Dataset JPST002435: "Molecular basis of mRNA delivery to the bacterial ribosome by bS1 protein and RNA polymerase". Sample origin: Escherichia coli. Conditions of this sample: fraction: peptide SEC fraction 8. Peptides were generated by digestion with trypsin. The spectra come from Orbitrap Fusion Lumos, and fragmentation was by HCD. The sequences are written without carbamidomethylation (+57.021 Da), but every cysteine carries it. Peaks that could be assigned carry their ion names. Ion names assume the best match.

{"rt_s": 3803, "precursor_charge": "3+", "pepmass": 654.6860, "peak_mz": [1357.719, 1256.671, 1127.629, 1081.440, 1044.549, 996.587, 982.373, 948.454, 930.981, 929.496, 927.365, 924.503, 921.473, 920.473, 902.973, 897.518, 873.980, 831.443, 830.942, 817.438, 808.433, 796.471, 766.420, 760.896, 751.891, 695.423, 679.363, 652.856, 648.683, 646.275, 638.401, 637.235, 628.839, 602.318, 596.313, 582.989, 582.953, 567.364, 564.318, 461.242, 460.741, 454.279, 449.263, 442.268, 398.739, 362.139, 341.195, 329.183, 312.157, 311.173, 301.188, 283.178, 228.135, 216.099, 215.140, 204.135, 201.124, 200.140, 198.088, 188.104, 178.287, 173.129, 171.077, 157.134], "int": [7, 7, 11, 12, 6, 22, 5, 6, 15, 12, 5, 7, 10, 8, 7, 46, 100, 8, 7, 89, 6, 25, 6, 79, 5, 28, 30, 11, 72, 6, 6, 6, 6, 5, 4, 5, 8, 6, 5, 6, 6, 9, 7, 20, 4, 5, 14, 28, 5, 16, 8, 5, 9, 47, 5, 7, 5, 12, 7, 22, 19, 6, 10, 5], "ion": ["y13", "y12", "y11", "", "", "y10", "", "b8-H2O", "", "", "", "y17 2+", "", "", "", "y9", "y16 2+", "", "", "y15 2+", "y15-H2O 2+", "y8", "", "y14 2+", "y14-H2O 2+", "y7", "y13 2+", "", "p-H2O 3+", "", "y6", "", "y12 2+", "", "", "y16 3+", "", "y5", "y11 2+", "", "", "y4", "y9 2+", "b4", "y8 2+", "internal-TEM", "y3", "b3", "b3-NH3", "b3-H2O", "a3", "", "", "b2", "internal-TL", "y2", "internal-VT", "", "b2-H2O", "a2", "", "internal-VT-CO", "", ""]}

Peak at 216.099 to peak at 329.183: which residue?
Spacing 113.084 -> leucine or isoleucine (L/I), residue mass 113.084.

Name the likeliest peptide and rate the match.
NTLLYTEMVTTGAIIHGK - confident